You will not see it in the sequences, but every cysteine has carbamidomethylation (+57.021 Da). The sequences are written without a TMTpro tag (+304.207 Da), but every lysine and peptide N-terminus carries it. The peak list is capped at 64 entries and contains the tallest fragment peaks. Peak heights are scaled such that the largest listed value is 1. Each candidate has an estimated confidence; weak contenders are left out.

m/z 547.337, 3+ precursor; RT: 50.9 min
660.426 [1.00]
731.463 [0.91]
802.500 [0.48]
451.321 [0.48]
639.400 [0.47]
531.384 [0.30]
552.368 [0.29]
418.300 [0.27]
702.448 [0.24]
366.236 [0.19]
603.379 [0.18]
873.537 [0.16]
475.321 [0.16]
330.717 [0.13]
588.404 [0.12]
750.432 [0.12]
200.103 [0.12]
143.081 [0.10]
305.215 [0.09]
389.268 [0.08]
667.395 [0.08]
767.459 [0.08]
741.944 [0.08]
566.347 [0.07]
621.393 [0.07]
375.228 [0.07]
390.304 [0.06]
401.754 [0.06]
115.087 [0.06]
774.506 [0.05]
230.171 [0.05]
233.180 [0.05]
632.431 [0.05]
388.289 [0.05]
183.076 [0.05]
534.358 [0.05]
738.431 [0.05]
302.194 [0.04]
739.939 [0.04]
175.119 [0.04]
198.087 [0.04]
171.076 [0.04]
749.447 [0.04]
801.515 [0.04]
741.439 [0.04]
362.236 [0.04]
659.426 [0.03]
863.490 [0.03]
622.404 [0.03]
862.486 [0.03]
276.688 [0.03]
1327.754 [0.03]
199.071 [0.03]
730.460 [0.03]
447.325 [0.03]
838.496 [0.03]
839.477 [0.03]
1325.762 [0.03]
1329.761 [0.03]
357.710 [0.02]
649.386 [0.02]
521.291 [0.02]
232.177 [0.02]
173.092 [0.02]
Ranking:
1. LLEAAAQSTK: very high
Modified residues: only the fixed ones
Elemental formula: C60[13C]14H128N14[15N]4O22
Bond coverage: 9 of 9
Source protein: Plectin (PLEC, Q15149)
Measured neutral mass: 1638.989 Da
Order not fixed by the main ion series: none
Annotation: 115.087 = AA-CO internal, 143.081 = AA internal, 200.103 = AQ internal, 276.688 = y(2)++, 305.215 = whole tag, 375.228 = y(4)-H2O++, 390.304 = a(1), 418.300 = b(1), 451.321 = y(1), 531.384 = b(2), 534.358 = y(2)-H2O, 552.368 = y(2), 621.393 = y(3)-H2O, 632.431 = a(3), 639.400 = y(3), 660.426 = b(3), 731.463 = b(4), 749.447 = y(4)-H2O, 750.432 = y(4)-NH3, 767.459 = y(4), 774.506 = a(5), 802.500 = b(5), 838.496 = y(5), 873.537 = b(6)

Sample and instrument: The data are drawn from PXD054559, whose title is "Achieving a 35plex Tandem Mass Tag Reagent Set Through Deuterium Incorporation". Derived from Homo sapiens. Sample details: material: cells. Digestion: trypsin. The peptide ions were fragmented by HCD.